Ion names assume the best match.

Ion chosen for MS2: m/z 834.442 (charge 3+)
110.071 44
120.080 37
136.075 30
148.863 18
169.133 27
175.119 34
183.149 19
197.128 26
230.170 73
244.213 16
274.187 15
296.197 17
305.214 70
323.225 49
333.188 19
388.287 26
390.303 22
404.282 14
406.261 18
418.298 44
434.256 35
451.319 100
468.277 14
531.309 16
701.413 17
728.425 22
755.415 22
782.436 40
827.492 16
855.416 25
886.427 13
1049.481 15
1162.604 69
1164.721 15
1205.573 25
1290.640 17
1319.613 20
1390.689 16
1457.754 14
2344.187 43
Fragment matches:
451.319: y1
701.413: y3
418.298: b1
1205.573: b8
1319.613: b9
390.303: a1
296.197: internal-PVV
120.080: Imm-F
136.075: Imm-Y
305.214: cleaved tag
Candidate: (tmtpro)-IQSSNSFDNVSPVVSYK(tmtpro) and a sodium ion in place of a proton (+21.982 Da), position not fixed by the fragments [uncertain]
Observed mass: 2500.304 Da

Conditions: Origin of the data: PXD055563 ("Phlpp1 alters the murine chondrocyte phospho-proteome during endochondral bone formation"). Derived from Mus musculus. Conditions of this sample: material: chondrocytes; extract: total protein (unenriched); fraction: 09. The peptides come from proteins digested with trypsin. For these measurements the instrument was Orbitrap Fusion Lumos.